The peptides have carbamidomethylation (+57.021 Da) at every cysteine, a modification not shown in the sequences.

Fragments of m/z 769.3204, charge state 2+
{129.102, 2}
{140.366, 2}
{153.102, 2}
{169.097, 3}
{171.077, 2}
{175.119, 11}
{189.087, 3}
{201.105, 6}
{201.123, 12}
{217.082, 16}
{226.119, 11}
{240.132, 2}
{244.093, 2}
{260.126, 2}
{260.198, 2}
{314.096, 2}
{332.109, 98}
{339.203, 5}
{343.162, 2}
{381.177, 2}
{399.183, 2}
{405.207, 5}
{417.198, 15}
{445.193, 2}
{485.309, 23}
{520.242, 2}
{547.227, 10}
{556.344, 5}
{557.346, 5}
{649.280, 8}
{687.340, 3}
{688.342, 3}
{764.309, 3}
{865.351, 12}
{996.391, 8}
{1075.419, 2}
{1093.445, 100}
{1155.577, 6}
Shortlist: {"TDDIPMTDEDTER": "99%"}
PTMs: none
Elemental formula: C60H96N16O29S
Error: +0.8 ppm
Share of listed intensity explained: 73%
Precursor neutral mass: 1536.626 Da
Peaks accounted for: 175.119 (y1), 405.207 (y3), 649.280 (y5), 764.309 (y6), 865.351 (y7), 996.391 (y8), 1093.445 (y9), 547.227 (y9²⁺), 217.082 (b2), 332.109 (b3), 445.193 (b4), 314.096 (b3-H2O), 189.087 (a2), 417.198 (a4)

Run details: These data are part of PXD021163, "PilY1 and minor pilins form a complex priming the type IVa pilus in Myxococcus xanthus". Biological source: Myxococcus xanthus DK 1622. Recorded for this sample: strain: DK1622 derivative. The peptides come from proteins digested with trypsin. Acquisition was done on Q Exactive.